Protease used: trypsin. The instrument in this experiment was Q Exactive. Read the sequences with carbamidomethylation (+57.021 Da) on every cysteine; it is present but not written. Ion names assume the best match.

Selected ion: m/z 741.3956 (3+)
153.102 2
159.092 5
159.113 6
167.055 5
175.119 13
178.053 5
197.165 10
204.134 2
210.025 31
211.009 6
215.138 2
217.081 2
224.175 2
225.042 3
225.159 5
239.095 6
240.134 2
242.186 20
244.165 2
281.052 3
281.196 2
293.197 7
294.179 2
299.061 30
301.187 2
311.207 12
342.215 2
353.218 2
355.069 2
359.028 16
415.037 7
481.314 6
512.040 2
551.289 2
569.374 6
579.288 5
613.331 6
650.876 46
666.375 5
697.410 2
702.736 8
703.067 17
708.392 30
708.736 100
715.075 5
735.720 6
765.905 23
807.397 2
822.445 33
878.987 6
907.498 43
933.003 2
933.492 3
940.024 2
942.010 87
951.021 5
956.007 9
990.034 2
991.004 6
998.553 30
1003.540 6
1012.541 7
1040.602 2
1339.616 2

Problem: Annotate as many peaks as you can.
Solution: y1 +R (175.12) | y5 (569.37) | y12++ (650.88) | y13++ +D (708.39) | y14++ +D (765.91) | y15++ +L (822.45) | y16++ +I (878.99) | y17++ +G (907.50) | y18++ +S[Phospho] (991.00) | b2 +KI (242.19) | b5 +S[Phospho]GI (579.29) | b7 +LD (807.40) | y3-NH3 (342.22) | y9-NH3 (1040.60) | y18-H3PO4++ (942.01) | y19-H3PO4++ (998.55) | b2-H2O (224.18) | b2-NH3 (225.16) | b3-H3PO4 (311.21) | b5-H3PO4 (481.31) | b18-H3PO4++ (940.02) | p-H3PO4+++ (708.74) | p-NH3+++ (735.72)

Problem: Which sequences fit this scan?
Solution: KIS[Phospho]GILDDGSVGFRQPLLAR, 99%

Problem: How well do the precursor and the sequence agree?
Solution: The theoretical value, m/z 741.3946, yields a relative error of +1.3 ppm.

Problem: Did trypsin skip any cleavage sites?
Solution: The sequence shows 2: after K1 and R14.

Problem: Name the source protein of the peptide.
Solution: Chloride channel protein CLC-c (CLC-C, Q96282), residues 25 to 44; it is shared, with other genes numbering 3.

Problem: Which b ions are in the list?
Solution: b2, b5 and b7.